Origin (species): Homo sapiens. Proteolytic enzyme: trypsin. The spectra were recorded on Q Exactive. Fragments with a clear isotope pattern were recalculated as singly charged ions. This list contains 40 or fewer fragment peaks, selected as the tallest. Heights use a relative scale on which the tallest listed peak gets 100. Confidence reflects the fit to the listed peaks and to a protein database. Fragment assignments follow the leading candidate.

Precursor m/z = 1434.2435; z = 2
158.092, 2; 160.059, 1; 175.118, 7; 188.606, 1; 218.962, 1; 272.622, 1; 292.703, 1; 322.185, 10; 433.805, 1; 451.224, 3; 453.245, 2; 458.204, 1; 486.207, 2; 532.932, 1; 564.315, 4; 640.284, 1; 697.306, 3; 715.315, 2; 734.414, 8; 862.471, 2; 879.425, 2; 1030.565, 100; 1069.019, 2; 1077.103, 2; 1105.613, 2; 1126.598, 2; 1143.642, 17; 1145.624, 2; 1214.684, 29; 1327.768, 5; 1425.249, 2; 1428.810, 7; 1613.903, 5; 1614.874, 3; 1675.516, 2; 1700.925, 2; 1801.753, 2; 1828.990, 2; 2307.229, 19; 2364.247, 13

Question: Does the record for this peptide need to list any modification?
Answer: No modification to report.

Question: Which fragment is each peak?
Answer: y1+ +R 175.118, y2+ +F 322.185, y3+ +E 451.224, y4+ +I 564.315, y6+ +GL 734.414, y7+ +Q 862.471, y9+ +PA 1030.565, y10+ +L 1143.642, y11+ +A 1214.684, y12+ +I 1327.768, y13+ +T 1428.810, y15+ +GQ 1613.903, y16+ +S 1700.925, y17+ +Q 1828.990, y21++ 1077.103, y22++ +G 1105.613, y23+ +P 2307.229, y24+ +G 2364.247, b10+ 715.315, y1-NH3+ 158.092, y23-NH3++ 1145.624, b7-H2O+ 486.207, b9-H2O+ 640.284, b10-H2O+ 697.306, precursor-H2O++ 1425.249, internal PGGLQ 453.245

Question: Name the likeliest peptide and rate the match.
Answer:
#1 GGGGFGAGPGPGGLQSGQTIALPAQGLIEFR (prob. 99%)

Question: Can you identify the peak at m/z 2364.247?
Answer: That's y24+ at m/z 2364.247, in other words the last 24 residues (GPGPGGLQSGQTIALPAQGLIEFR), charge 1+.

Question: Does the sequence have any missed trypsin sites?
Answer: No, none.

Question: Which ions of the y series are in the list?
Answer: y1, y2, y3, y4, y6, y7, y9, y10, y11, y12, y13, y15, y16, y17, y21, y22, y23 and y24.

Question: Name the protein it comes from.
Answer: Transcriptional regulator protein Pur-beta (PURB, Q96QR8), residues 153 to 183.